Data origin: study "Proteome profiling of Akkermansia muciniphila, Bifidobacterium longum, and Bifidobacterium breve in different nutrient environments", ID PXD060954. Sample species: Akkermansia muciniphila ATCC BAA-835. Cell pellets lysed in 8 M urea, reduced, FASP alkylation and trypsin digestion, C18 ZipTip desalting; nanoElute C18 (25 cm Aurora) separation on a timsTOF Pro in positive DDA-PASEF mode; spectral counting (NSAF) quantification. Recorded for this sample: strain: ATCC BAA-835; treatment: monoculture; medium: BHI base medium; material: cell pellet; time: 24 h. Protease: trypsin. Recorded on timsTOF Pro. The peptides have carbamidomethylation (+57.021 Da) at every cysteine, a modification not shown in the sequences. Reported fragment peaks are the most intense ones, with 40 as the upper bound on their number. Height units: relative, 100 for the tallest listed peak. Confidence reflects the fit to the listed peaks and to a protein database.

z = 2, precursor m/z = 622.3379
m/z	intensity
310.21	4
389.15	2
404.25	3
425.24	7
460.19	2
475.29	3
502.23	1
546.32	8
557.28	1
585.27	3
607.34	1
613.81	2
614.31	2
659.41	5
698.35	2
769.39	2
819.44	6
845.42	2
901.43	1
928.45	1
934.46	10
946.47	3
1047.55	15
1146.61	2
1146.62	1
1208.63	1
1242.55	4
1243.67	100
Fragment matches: y4 404.25 | y5 +A 475.29 | y6 +A 546.32 | y7 +I 659.41 | y8 +C 819.44 | y9 +D 934.46 | y10 +L 1047.55 | y11 +V 1146.62 | b3 +PVL 310.21 | b4 +D 425.24 | b5 +C 585.27 | b6 +I 698.35 | b7 +A 769.39 | a5 557.28 | precursor 1243.67 | int(LDC) 389.15 | int(DCIA) 460.19
Candidates:
  PVLDCIAASGLK, secure, 99%
Modified residues: only the fixed ones
Elemental formula: C54H94N14O17S
Monoisotopic mass: 1242.6642 Da
Precursor mass error: -2.4 ppm
Intensity explained: 90%
Source protein: Chaperone protein DnaK (dnaK, B2UKV6)
Order not shown by the fragments: S9-K12